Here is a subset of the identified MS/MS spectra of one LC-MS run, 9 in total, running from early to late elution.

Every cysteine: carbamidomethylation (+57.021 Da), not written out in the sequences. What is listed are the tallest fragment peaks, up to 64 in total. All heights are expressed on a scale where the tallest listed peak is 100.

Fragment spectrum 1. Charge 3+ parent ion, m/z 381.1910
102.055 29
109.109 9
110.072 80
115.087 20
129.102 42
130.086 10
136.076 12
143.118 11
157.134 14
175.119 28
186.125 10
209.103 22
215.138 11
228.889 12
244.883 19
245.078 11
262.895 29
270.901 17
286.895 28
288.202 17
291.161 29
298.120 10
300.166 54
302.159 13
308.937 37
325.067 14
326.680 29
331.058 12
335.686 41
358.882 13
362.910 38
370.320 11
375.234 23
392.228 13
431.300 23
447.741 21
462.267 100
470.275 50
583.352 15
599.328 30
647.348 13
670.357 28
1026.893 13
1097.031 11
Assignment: NDELAHSSIR (prob. 99%)
Chemical formula: C46H76N16O18
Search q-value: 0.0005
Explained peaks:
102.06 → immonium E
110.07 → immonium H
175.12 → y1+
209.10 → internal AH
245.08 → internal DE
288.20 → y2+
291.16 → y5-H2O++
300.17 → y5++
326.68 → y6-H2O++
335.69 → y6++
375.23 → y3+
392.23 → y7++
447.74 → y8-H2O++
462.27 → y4+
599.33 → y5+
670.36 → y6+

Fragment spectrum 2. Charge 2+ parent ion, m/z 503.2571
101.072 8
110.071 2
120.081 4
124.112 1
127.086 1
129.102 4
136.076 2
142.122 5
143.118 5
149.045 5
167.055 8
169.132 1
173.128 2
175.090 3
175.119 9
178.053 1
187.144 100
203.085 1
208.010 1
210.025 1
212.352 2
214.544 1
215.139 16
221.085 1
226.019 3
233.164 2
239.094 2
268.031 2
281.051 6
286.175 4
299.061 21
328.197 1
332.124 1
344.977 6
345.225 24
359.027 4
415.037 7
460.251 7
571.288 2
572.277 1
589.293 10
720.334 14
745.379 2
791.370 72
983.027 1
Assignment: TIAMEDGLR (prob. 99%)
Chemical formula: C41H72N12O15S
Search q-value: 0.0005
Explained peaks:
175.09 → internal AM-CO
175.12 → y1+
187.14 → a2+
203.09 → internal AM
215.14 → b2+
286.18 → b3+
328.20 → y3-NH3+
345.23 → y3+
460.25 → y4+
571.29 → y5-H2O+
589.29 → y5+
720.33 → y6+
791.37 → y7+

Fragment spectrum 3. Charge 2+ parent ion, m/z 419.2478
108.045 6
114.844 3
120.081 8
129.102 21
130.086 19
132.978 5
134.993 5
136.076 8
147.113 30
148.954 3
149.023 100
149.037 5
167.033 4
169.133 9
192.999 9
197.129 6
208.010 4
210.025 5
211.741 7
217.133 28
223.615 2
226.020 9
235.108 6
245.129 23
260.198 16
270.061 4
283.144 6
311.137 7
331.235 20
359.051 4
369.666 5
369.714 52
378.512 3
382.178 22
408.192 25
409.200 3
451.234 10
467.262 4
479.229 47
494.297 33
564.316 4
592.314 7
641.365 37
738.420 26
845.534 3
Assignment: VPFYAIK (prob. 99%)
Chemical formula: C43H64N8O9
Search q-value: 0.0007
Explained peaks:
120.08 → immonium F
129.10 → y1-H2O+
130.09 → y1-NH3+
136.08 → immonium Y
147.11 → y1+
169.13 → a2+
197.13 → b2+
260.20 → y2+
331.24 → y3+
369.71 → y6++
382.18 → internal FYA
408.19 → internal PFY
479.23 → internal PFYA
494.30 → y4+
592.31 → internal PFYAI
641.37 → y5+
738.42 → y6+

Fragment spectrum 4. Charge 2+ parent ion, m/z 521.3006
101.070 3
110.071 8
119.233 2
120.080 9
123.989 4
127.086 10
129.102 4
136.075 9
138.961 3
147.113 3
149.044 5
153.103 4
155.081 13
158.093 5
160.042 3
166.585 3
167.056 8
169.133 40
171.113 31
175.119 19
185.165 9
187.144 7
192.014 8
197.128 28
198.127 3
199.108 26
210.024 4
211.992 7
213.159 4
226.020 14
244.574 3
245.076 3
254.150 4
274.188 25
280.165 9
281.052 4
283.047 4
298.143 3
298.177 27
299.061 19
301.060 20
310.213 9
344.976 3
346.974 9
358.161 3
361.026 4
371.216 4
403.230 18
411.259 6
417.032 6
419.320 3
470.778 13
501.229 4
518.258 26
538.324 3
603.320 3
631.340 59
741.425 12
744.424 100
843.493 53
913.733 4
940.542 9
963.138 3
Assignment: TPVLLDEVR (prob. 99%)
Chemical formula: C46H80N12O15
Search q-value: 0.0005
Explained peaks:
158.09 → y1-NH3+
169.13 → internal PV-CO
171.11 → a2+
175.12 → y1+
185.17 → internal VL-CO
197.13 → internal PV
199.11 → b2+
213.16 → internal VL
245.08 → internal DE
274.19 → y2+
280.17 → b3-H2O+
298.18 → b3+
310.21 → internal PVL
358.16 → internal LDE
403.23 → y3+
411.26 → b4+
470.78 → y8++
501.23 → y4-NH3+
518.26 → y4+
538.32 → internal PVLLD
631.34 → y5+
744.42 → y6+
843.49 → y7+
940.54 → y8+

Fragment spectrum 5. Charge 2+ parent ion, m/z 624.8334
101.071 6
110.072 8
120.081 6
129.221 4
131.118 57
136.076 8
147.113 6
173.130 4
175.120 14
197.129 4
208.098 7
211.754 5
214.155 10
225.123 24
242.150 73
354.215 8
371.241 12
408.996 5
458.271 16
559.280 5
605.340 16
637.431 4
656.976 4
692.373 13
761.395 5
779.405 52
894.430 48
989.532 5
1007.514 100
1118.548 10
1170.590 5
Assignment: LQLDSSFSPVR (prob. 99%)
Chemical formula: C55H89N15O18
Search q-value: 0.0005
Explained peaks:
101.07 → immonium Q
120.08 → immonium F
175.12 → y1+
197.13 → internal PV
214.16 → a2+
225.12 → b2-NH3+
242.15 → b2+
354.22 → y3-NH3+
371.24 → y3+
458.27 → y4+
559.28 → y10-H2O++
605.34 → y5+
692.37 → y6+
761.40 → y7-H2O+
779.41 → y7+
894.43 → y8+
1007.51 → y9+
1118.55 → y10-NH3+

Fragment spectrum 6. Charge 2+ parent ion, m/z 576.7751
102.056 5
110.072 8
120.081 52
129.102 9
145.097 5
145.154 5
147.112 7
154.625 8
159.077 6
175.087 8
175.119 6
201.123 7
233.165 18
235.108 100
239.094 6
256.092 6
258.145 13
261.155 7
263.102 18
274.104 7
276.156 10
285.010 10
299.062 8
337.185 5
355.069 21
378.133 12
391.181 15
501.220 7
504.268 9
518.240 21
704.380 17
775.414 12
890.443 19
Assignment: DFDASLLDEK (prob. 99%)
Chemical formula: C50H77N11O20
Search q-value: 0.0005
Explained peaks:
102.06 → immonium E
120.08 → immonium F
129.10 → y1-H2O+
147.11 → y1+
159.08 → internal AS
201.12 → internal SL
235.11 → a2+
256.09 → internal DAS-H2O
258.15 → y2-H2O+
263.10 → b2+
274.10 → internal DAS
276.16 → y2+
378.13 → b3+
391.18 → y3+
504.27 → y4+
704.38 → y6+
775.41 → y7+
890.44 → y8+

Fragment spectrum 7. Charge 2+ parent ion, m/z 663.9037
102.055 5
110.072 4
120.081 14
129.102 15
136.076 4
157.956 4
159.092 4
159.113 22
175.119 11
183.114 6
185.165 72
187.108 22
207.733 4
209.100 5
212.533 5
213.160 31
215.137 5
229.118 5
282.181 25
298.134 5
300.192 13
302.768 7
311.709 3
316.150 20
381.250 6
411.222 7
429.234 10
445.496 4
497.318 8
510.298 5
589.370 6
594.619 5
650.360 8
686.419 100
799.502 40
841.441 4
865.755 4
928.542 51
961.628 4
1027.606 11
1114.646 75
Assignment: LVSVELPTTIVR (prob. 99%)
Chemical formula: C60H107N15O18
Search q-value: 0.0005
Explained peaks:
102.06 → immonium E
159.11 → internal VS-CO
175.12 → y1+
185.17 → a2+
187.11 → internal VS
213.16 → b2+
215.14 → internal TI
229.12 → internal VE
282.18 → b3-H2O+
300.19 → b3+
316.15 → internal SVE
381.25 → b4-H2O+
429.23 → internal SVEL
510.30 → b5-H2O+
589.37 → y5+
686.42 → y6+
799.50 → y7+
928.54 → y8+
1027.61 → y9+
1114.65 → y10+

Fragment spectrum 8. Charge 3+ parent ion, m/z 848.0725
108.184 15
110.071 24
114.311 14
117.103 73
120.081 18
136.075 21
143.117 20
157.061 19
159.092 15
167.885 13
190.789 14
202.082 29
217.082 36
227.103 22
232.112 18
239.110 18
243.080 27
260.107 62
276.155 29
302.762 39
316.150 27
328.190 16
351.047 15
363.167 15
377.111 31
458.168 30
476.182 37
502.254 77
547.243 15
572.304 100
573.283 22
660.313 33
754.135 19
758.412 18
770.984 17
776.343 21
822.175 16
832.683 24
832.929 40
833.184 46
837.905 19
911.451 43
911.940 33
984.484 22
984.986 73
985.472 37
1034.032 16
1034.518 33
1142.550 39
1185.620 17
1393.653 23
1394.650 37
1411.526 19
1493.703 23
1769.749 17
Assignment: VCSEVFGSAVVEFDKIDSAPEEK (prob. 90%)
Chemical formula: C111H172N26O40S
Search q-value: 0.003
Explained peaks:
120.08 → immonium F
232.11 → a2+
260.11 → b2+
276.16 → y2+
316.15 → internal SEV
328.19 → internal VVE
363.17 → internal FGSA
377.11 → internal CSE
458.17 → b4-H2O+
476.18 → b4+
502.25 → y4+
573.28 → y5+
660.31 → y6+
984.48 → y18++
985.47 → b18++
1034.03 → y19++
1393.65 → b13-H2O+
1394.65 → b13-H2O+ 13C

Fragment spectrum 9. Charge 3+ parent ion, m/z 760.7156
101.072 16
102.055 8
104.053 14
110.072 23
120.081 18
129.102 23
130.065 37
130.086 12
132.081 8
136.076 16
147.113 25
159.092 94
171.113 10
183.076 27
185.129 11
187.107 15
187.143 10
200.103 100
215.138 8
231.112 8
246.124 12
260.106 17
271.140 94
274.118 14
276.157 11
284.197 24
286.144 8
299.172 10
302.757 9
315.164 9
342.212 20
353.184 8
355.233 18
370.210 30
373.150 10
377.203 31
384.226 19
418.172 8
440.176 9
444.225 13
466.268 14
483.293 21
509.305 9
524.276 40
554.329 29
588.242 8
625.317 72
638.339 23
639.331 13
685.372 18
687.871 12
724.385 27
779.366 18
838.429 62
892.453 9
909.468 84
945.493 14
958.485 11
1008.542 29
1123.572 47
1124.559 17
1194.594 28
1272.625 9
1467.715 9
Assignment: AQAVLAMQSWADVANVTFTEK (prob. 99%)
Chemical formula: C101H158N26O32S
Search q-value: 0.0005
Explained peaks:
101.07 → immonium Q
102.06 → immonium E
104.05 → immonium M
120.08 → immonium F
129.10 → y1-H2O+
130.09 → y1-NH3+
147.11 → y1+
159.09 → immonium W
171.11 → internal AV
183.08 → b2-NH3+
185.13 → internal LA
200.10 → b2+
246.12 → internal SW-CO
260.11 → internal MQ
271.14 → b3+
274.12 → internal SW
276.16 → y2+
284.20 → internal AVL
299.17 → internal QAV
315.16 → internal NVT
342.21 → a4+
353.18 → b4-NH3+
355.23 → internal AVLA
370.21 → b4+
373.15 → internal WAD
377.20 → y3+
384.23 → internal VANV
418.17 → internal AMQS
444.23 → internal LAMQ
466.27 → b5-NH3+
483.29 → b5+
524.28 → y4+
554.33 → b6+
625.32 → y5+
685.37 → b7+
724.39 → y6+
838.43 → y7+
892.45 → y8-NH3+
909.47 → y8+
1008.54 → y9+
1123.57 → y10+
1194.59 → y11+
1272.63 → b12+
1467.72 → y13+

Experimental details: Protein cleavage by trypsin.